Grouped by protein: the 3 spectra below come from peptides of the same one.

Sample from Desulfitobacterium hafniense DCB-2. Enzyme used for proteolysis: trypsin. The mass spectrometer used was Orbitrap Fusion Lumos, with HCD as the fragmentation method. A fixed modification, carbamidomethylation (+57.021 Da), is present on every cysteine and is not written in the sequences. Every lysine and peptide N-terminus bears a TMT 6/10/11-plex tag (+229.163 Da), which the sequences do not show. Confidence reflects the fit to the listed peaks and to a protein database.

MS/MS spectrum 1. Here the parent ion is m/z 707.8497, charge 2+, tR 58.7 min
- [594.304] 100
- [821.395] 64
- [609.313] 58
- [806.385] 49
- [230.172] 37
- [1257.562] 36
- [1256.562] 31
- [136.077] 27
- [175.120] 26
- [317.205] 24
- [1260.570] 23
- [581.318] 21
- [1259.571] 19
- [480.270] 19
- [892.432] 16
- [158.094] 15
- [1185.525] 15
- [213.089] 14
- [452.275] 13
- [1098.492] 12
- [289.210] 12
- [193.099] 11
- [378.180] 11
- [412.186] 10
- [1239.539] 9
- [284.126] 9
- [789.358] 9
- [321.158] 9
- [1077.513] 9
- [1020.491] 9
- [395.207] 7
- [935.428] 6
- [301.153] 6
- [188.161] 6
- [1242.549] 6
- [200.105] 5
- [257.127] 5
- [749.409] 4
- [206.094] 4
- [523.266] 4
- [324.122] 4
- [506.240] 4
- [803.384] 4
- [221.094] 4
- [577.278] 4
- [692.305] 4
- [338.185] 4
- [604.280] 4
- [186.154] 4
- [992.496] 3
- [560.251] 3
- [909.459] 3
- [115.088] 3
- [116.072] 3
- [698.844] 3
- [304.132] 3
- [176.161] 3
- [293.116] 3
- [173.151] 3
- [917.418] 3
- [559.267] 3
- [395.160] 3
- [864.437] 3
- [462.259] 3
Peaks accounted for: y(1) +R at 175.120, y(2) +Y at 338.185, y(3) +G at 395.207, y(4) +Q at 523.266, y(5) +A at 594.304, y(7) +PD at 806.385, y(8) +E at 935.428, y(9) +Y at 1098.492, b(1) +S at 317.205, b(2) +Y at 480.270, b(3) +E at 609.313, b(5) +PD at 821.395, b(6) +A at 892.432, b(7) +Q at 1020.491, b(8) +G at 1077.513, y(1)-NH3 at 158.094, y(2)-NH3 at 321.158, y(3)-NH3 at 378.180, y(4)-NH3 at 506.240, y(5)-NH3 at 577.278, y(6)-NH3 at 692.305, y(7)-NH3 at 789.358, y(8)-H2O at 917.418, b(2)-H2O at 462.259, b(5)-H2O at 803.384, a(1) at 289.210, a(2) at 452.275, a(3) at 581.318, a(6) at 864.437, a(7) at 992.496, p-H2O++ at 698.844, GY-CO internal at 193.099, AQ internal at 200.105, PD internal at 213.089, GY internal at 221.094, AQG internal at 257.127, PDA internal at 284.126, YE internal at 293.116, PDAQ internal at 412.186, imm(Y) at 136.077, intact tag at 230.172
Shortlist:
1) SYEPDAQGYR	high, 99%

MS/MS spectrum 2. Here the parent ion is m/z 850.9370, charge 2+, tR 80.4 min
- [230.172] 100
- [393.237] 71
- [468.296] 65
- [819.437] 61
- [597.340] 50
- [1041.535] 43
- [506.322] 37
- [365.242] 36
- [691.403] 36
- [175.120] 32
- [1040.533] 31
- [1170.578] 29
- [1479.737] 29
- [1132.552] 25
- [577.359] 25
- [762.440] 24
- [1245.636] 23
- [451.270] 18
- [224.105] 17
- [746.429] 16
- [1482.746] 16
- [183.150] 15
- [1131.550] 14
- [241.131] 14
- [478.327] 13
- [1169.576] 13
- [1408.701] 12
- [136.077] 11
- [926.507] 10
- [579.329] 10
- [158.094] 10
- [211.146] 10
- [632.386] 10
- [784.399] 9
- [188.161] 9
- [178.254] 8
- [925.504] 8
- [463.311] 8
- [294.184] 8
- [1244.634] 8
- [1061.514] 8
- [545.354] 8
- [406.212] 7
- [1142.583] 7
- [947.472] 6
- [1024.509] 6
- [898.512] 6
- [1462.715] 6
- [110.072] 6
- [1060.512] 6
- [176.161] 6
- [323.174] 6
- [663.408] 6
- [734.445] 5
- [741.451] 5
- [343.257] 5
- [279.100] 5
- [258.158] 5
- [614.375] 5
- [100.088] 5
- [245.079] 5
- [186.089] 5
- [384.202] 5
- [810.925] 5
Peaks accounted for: y(1) +R at 175.120, b(1) +Y at 393.237, b(2) +I at 506.322, b(3) +A at 577.359, b(4) +N at 691.403, b(5) +A at 762.440, b(6) +Y at 925.504, b(7) +D at 1040.533, b(8) +E at 1169.576, y(1)-NH3 at 158.094, y(2)-CH4SO at 258.158, y(4)-CH4SO at 468.296, y(5)-CH4SO at 597.340, y(9)-CH4SO at 1060.512, y(10)-CH4SO at 1131.550, y(11)-CH4SO at 1244.634, a(1) at 365.242, a(2) at 478.327, a(4) at 663.408, a(5) at 734.445, imm(Y) at 136.077, intact tag at 230.172, y(9)-CH4SO iso1 at 1061.514
Shortlist:
1) YIANAYDEPLM(+15.99)R	high, 99%

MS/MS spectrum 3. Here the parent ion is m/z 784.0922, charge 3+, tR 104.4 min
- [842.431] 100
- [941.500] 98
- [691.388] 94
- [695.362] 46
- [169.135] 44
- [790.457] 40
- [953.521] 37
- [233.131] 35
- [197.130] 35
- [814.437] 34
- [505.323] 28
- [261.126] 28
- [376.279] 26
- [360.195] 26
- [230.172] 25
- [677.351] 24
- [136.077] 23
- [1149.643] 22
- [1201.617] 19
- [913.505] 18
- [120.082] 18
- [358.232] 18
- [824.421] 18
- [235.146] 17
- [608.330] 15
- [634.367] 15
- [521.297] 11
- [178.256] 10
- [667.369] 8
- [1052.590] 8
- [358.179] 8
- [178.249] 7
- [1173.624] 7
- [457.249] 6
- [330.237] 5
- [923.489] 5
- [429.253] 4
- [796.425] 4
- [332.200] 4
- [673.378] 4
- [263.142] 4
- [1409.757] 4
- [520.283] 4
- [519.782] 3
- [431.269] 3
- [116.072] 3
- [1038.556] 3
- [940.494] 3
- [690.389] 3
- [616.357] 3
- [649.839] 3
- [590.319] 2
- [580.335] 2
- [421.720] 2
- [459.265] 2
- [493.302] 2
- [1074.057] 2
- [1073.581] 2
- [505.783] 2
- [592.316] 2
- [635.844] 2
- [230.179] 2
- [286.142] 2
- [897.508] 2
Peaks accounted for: y(1) +K at 376.279, y(2) +E at 505.323, y(3) +E at 634.367, y(4) +G at 691.388, y(5) +V at 790.457, y(6) +Y at 953.521, y(7) +V at 1052.590, y(8) +P at 1149.643, y(10) +PY at 1409.757, b(1) +Q at 358.232, b(2) +Y at 521.297, b(3) +S at 608.330, b(4) +S at 695.362, b(5) +F at 842.431, b(6) +V at 941.500, b(7) +P at 1038.556, b(8) +Y at 1201.617, y(3)-H2O at 616.357, y(4)-H2O at 673.378, b(3)-H2O at 590.319, b(4)-H2O at 677.351, b(5)-H2O at 824.421, b(6)-H2O at 923.489, a(1) at 330.237, a(2) at 493.302, a(3) at 580.335, a(4) at 667.369, a(5) at 814.437, a(6) at 913.505, a(8) at 1173.624, VP-CO internal at 169.135, VP internal at 197.130, PY-CO internal at 233.131, VY-CO internal at 235.146, PY internal at 261.126, VY internal at 263.142, VGE internal at 286.142, PYP internal at 358.179, VPY internal at 360.195, VPYP internal at 457.249, PVYV internal at 459.265, imm(F) at 120.082, imm(Y) at 136.077, intact tag at 230.172
Shortlist:
1) QYSSFVPYPVYVGEEK	high, 99%

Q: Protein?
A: Chaperone protein HtpG (htpG, Q24VT7).

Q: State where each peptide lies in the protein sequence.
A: SYEPDAQGYR (144-153), QYSSFVPYPVYVGEEK (199-214), YIANAYDEPLMR (240-251).

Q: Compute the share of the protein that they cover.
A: 6%, that is 38 of 614 residues.